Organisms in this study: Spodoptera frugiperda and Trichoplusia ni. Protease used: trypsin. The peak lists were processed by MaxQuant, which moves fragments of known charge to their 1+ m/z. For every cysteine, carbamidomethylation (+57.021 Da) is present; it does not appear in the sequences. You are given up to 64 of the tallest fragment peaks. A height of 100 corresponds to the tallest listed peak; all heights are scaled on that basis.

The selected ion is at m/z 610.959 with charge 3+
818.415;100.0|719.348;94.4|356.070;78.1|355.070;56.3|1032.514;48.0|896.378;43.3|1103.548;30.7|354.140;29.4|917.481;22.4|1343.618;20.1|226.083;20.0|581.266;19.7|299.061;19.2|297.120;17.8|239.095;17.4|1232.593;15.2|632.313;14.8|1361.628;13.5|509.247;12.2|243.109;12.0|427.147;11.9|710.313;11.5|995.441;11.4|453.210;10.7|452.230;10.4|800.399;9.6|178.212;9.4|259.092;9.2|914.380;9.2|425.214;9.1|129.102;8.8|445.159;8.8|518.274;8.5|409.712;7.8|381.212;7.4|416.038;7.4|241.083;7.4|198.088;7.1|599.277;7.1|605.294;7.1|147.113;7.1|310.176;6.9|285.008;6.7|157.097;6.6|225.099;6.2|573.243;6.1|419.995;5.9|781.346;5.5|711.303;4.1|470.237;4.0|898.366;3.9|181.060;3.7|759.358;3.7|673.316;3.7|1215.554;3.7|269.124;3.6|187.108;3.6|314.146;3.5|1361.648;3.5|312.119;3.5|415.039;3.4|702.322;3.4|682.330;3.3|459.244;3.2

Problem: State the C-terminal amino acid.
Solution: Lysine, symbol K.

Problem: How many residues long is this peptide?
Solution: It has 17 residues.

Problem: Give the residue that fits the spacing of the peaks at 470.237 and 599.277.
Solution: The peaks are 129.040 apart, matching glutamate (E) with residue mass 129.043.

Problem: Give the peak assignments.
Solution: 129.10 y1-H2O; 147.11 y1; 157.10 internal GV; 187.11 internal VS; 225.10 b2-H2O; 226.08 b2-NH3; 241.08 internal EE-H2O; 243.11 b2; 259.09 internal EE; 297.12 b3-NH3; 310.18 y2; 314.15 b3; 354.14 b4-NH3; 381.21 y3; 409.71 y7(2+); 445.16 internal EEAD; 452.23 b5-H2O; 453.21 b5-NH3; 459.24 y8(2+); 470.24 b5; 518.27 y4; 581.27 b6-H2O; 599.28 b6; 605.29 precursor-NH3(3+); 632.31 y5; 702.32 y6-NH3; 710.31 b7-H2O; 711.30 b7-NH3; 719.35 y6; 759.36 y14(2+); 781.35 b8-H2O; 800.40 y7-H2O; 818.42 y7; 896.38 b9-H2O; 914.38 b9; 917.48 y8; 995.44 b10-H2O; 1032.51 y9; 1103.55 y10; 1215.55 y11-NH3; 1232.59 y11; 1343.62 y12-H2O; 1361.63 y12

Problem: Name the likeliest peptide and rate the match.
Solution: {"QNAGVEEADVVSNHAYK": "99%"}